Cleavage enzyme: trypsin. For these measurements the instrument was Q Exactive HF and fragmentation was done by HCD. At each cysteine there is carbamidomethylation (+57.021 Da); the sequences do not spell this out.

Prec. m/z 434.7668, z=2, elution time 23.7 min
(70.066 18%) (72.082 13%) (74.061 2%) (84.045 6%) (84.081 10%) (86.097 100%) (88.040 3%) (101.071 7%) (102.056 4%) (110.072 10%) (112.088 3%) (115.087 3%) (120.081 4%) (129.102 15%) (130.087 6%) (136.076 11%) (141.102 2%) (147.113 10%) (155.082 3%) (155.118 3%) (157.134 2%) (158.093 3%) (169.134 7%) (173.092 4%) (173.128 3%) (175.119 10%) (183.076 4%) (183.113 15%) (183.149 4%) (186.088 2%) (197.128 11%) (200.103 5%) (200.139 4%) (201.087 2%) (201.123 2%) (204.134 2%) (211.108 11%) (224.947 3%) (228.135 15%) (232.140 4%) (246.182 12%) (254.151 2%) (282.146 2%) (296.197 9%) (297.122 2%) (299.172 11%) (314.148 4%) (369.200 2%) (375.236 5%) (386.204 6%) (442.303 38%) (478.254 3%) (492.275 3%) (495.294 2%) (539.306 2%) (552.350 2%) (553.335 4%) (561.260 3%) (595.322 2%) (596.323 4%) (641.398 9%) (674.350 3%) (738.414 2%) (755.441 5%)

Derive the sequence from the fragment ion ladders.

The precursor ion at m/z 434.7668 carries charge 2+, so its neutral mass is 867.519 Da.

Start at 19.018 (water plus a proton) and follow the y series from the C-terminus:
y1 147.113: +128.095 = K
y2 246.182: +99.069 = V
y4 442.303: +196.121 = a gap consistent with P + V
y6 641.398: +199.095 = a gap consistent with A + Q
y7 755.441: +114.043 = N
MH+ - last y ion: 113.09 = L/I

We read the b series from the N-terminus, starting from a proton (1.007):
b2 228.135: +227.128 = a gap consistent with A + R, or L/I + N, or Q + V
b3 299.172: +71.037 = A

The complement of y 442.303 lies 128.06 from b 299.172: Q

Putting the steps together: LNAQ[gap 196.121]VK. This is not a full sequence. Leu and Ile weigh the same, so both are written L.

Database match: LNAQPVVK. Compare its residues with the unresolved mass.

196.121: PV, 196.121 by calculation
Total: 867.518 Da calculated, 867.519 Da from the precursor.

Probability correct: 0.99
Assigned peaks: 70.066 (immonium P), 72.082 (immonium V), 84.045 (immonium Q-NH3), 84.081 (immonium K-NH3), 86.097 (immonium L/I), 101.071 (immonium Q), 129.102 (y1-H2O), 130.087 (y1-NH3), 147.113 (y1), 158.093 (internal-NA-CO), 169.134 (internal-PV-CO), 186.088 (internal-NA), 197.128 (internal-PV), 200.103 (internal-AQ), 200.139 (a2), 211.108 (b2-NH3), 228.135 (b2), 246.182 (y2), 282.146 (b3-NH3), 296.197 (internal-PVV), 299.172 (b3), 314.148 (internal-NAQ), 442.303 (y4), 553.335 (y5-NH3), 641.398 (y6), 738.414 (y7-NH3), 755.441 (y7)